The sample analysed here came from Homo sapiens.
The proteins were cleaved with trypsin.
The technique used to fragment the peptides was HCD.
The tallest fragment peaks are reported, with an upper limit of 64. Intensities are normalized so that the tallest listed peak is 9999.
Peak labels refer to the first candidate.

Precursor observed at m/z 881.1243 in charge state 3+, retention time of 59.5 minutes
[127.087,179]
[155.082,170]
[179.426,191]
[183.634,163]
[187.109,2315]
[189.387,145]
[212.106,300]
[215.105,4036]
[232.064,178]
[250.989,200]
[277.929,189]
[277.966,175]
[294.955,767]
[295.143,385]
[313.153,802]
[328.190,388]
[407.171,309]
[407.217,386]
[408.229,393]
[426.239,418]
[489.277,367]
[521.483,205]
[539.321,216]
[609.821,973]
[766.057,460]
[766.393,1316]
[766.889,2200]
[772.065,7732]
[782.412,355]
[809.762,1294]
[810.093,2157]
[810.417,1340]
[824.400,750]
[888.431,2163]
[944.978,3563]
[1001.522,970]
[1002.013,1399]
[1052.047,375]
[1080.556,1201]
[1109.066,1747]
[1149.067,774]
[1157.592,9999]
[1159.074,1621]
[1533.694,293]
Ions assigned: y4+ (489.28); y10++ (609.82); y12++ +WQ (766.89); y13++ +D (824.40); y14++ +Q (888.43); y15++ +I (944.98); y16++ +I (1001.52); y17++ +T (1052.05); y18++ +G (1080.56); y19++ +G (1109.07); y20++ +P (1157.59); y20+++ (772.07); y21+++ +L (809.76); b2+ +DV (215.11); b3+ +L (328.19); y20-NH3++ (1149.07); a2+ (187.11); internal PG-CO (127.09); internal PG (155.08); internal PGG (212.11); internal PGGT (313.15); internal PGGTI (426.24); internal PGGTII (539.32); y21+++ isotope (810.09)
Shortlist:
- DVLPGGTIIQDWQPYRPSESNLR: very strong
Modifications: none
Elemental formula: C117H181N33O37
Monoisotopic mass: 2640.3296 Da
Intensity explained: 81%
Bonds covered: 12 of 22
Species: Homo sapiens